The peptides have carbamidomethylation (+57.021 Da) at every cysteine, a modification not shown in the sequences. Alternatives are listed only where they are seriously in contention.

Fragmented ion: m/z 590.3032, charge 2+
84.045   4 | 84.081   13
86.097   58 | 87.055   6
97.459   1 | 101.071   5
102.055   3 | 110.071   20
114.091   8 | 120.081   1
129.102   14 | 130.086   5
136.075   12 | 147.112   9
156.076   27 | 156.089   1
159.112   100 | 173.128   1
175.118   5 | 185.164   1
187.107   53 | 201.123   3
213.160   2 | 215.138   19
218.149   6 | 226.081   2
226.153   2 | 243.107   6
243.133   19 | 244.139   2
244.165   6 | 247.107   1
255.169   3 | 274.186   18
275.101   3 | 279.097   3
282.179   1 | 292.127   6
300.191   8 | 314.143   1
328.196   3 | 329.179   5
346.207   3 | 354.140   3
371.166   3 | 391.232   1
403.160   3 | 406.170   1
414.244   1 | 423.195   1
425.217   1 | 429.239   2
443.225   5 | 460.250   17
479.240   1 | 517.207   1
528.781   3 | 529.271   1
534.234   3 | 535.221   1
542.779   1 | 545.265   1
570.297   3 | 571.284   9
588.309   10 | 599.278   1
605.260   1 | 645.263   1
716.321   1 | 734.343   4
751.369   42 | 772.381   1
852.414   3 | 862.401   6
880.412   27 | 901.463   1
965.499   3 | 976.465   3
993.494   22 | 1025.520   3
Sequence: SVLEYQNQAK [confident]
PTMs: none
Theoretical neutral mass: 1178.5932 Da
Precursor mass error: -1.1 ppm
Intensity explained: 78%
Cleavages seen: 8 of 9
Neutral mass: 1178.592 Da
Order taken from the database: S1-V2
Matched peaks: 147.112 [y1 +K], 218.149 [y2 +A], 346.207 [y3 +Q], 460.250 [y4 +N], 588.309 [y5 +Q], 751.369 [y6 +Y], 880.412 [y7 +E], 993.494 [y8 +L], 187.107 [b2 +SV], 300.191 [b3 +L], 129.102 [y1-H2O], 130.086 [y1-NH3], 201.123 [y2-NH3], 328.196 [y3-H2O], 329.179 [y3-NH3], 443.225 [y4-NH3], 571.284 [y5-NH3], 734.343 [y6-NH3], 862.401 [y7-H2O], 976.465 [y8-NH3], 282.179 [b3-H2O], 159.112 [a2], 185.164 [internal VL-CO], 213.160 [internal VL], 215.138 [internal LE-CO], 243.107 [internal QN], 243.133 [internal LE], 292.127 [internal YQ], 314.143 [internal NQA], 371.166 [internal QNQ], 406.170 [internal YQN], 84.045 [immonium E-H2O], 84.081 [immonium K-NH3], 86.097 [immonium L/I], 87.055 [immonium N], 101.071 [immonium Q], 102.055 [immonium E], 136.075 [immonium Y]

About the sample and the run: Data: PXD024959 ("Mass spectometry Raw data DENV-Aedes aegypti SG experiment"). Species listed for the study: Aedes aegypti and Dengue virus. Digestion enzyme: trypsin.